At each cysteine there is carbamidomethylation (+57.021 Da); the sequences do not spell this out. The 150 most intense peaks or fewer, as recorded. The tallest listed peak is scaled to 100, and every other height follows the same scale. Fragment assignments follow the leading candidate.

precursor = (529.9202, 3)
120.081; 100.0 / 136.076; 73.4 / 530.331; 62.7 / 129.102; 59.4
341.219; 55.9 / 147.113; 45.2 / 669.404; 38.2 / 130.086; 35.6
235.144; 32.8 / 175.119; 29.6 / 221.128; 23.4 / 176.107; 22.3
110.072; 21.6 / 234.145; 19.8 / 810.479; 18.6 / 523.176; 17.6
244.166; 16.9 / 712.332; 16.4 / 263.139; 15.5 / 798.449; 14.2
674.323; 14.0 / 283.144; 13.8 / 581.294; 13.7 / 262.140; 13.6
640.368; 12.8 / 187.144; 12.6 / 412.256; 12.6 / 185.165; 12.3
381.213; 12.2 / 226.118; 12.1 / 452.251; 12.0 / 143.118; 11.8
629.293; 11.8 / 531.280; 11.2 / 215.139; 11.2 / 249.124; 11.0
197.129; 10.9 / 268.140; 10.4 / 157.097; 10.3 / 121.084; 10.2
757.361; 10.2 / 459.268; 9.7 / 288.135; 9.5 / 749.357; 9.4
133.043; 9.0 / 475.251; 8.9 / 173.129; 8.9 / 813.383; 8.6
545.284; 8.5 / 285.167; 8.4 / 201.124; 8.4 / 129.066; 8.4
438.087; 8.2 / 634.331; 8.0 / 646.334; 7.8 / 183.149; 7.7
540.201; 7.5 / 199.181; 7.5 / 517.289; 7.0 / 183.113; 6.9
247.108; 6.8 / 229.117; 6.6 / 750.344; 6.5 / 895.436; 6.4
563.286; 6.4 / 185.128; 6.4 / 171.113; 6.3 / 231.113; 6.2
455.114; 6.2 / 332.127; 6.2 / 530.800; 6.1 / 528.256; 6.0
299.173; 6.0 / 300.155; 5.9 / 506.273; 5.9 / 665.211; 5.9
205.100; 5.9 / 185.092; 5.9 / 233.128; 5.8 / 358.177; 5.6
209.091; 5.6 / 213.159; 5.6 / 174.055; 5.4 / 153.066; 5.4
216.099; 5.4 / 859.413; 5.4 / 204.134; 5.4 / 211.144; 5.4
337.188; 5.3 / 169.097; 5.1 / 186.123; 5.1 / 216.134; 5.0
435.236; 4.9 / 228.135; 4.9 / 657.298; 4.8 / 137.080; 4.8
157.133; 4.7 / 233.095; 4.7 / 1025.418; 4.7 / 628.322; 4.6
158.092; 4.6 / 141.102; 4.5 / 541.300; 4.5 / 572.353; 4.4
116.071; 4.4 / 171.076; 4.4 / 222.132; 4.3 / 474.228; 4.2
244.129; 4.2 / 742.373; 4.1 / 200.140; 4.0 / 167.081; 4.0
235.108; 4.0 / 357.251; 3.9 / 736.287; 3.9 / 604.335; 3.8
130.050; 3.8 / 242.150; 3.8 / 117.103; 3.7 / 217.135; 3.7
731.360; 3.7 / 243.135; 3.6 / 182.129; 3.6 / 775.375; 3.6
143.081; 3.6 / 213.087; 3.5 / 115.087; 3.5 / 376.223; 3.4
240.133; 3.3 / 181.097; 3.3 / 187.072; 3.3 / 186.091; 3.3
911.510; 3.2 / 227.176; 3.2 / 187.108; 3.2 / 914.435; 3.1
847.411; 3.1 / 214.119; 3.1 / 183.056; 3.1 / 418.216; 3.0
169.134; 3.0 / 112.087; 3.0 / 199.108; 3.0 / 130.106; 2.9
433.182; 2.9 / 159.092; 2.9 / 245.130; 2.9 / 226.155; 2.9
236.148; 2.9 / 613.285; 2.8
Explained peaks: 147.113 y1 +K, 234.145 y2 +S, 381.213 y3 +F, 452.251 y4 +A, 581.294 y5 +E, 712.332 y6 +M, 813.383 y7 +T, 914.435 y8 +T, 285.167 b2 +QR, 545.284 b4 +PY, 674.323 b5 +E, 775.375 b6 +T, 129.102 y1-18, 130.086 y1-17, 216.134 y2-18, 563.286 y5-18, 268.140 b2-17, 528.256 b4-17, 657.298 b5-17, 757.361 b6-18, 517.289 a4, 646.334 a5, 332.127 internal MEA, 112.087 Imm-R-17, 120.081 Imm-F, 136.076 Imm-Y, 121.084 Imm-F M+1, 130.106 y1-18 M+1, 137.080 Imm-Y M+1
Candidates: {"QRPYETTMEAFSK": "99%"}
Chemical formula: C69H106N18O23S
Error: -0.7 ppm
Intensity explained: 34%
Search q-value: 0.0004
Observed mass: 1586.739 Da

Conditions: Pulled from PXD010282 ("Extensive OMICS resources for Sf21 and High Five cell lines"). Species in the dataset: Spodoptera frugiperda and Trichoplusia ni. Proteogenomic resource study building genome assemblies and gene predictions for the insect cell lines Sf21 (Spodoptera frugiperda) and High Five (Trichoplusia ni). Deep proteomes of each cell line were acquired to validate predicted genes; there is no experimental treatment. The protein sample was treated with trypsin for digestion. The software merged each recognised isotope cluster into one peak at charge 1.